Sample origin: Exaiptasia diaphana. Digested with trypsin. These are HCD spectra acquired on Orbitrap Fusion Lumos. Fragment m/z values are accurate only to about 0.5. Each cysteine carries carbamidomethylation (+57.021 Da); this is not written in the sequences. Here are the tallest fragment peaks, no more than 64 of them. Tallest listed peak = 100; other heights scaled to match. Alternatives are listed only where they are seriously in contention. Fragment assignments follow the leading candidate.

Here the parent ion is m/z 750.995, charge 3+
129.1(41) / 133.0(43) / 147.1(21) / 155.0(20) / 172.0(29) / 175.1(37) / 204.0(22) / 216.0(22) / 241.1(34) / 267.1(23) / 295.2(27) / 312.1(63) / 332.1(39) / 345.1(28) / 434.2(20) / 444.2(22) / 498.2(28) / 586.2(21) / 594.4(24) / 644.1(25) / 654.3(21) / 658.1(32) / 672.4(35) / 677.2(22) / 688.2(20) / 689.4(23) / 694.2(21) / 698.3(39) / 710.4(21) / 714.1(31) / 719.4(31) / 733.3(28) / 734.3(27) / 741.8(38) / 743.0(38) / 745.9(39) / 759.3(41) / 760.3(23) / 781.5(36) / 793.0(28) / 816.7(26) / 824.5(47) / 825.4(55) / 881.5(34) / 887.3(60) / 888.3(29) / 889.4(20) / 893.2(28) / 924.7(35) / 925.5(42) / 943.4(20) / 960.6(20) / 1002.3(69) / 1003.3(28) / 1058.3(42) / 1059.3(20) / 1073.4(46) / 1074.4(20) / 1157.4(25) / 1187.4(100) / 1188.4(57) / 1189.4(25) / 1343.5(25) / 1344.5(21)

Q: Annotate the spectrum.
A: 155.0: b2-17; 172.0: b2; 175.1: y1; 295.2: y2-17; 312.1: y2; 332.1: b3; 444.2: y7^2+; 498.2: y4; 594.4: y10^2+; 644.1: y11^2+; 658.1: y5; 672.4: y12^2+; 694.2: y19^3+; 745.9: y13^2+; 759.3: y6; 760.3: y6 isotope; 781.5: y14^2+; 824.5: y15^2+; 881.5: y16^2+; 887.3: y7; 888.3: y7 isotope; 924.7: y17^2+; 960.6: y18^2+; 1002.3: y8; 1003.3: y8 isotope; 1073.4: y9; 1074.4: y9 isotope; 1187.4: y10; 1188.4: y10 isotope; 1343.5: y12; 1344.5: y12 isotope

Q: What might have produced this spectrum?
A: GNCASLSAM[Oxidation]GVNADQTCSVHR
Match probability: 99%